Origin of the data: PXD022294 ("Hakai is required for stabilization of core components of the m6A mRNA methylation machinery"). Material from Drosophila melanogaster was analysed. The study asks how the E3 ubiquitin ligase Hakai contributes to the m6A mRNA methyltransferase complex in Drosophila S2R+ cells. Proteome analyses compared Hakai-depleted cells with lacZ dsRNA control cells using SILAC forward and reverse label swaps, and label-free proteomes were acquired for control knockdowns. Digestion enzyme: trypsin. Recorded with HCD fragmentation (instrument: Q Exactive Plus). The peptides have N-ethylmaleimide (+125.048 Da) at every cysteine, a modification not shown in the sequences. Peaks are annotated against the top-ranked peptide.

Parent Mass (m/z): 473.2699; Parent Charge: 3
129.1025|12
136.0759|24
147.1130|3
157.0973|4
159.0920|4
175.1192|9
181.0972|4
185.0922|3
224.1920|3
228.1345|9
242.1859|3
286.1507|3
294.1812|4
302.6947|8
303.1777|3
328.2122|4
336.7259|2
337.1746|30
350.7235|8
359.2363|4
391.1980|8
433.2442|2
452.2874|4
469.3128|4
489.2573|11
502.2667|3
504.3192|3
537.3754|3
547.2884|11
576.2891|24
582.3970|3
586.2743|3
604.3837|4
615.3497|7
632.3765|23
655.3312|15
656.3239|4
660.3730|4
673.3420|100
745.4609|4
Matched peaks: 175.12 is y1 +R, 303.18 is y2 +Q, 489.26 is y3 +W, 576.29 is y4 +S, 673.34 is y5 +P, 337.17 is y5^2+, 242.19 is b2 +IK, 469.31 is b4 +VQ, 632.38 is b5 +Y, 745.46 is b6 +L, 286.15 is y2-17, 655.33 is y5-18, 452.29 is b4-17, 615.35 is b5-17, 604.38 is a5, 157.10 is int(PS-28), 185.09 is int(PS), 228.13 is int(VQ), 391.20 is int(VQY), 502.27 is int(QYLP), 136.08 is immonium Y, 159.09 is immonium W
Rank 1: IKVQYLPSWQR
Probability correct: 99%
Molecular formula: C67H104N18O16
Calculated monoisotopic mass: 1416.7878 Da
Intensity explained: 78%
Cleavages seen: 8 of 10
Species: Drosophila melanogaster
Precursor neutral mass: 1416.788 Da
Order not shown by the fragments: I1-K2, V3-Q4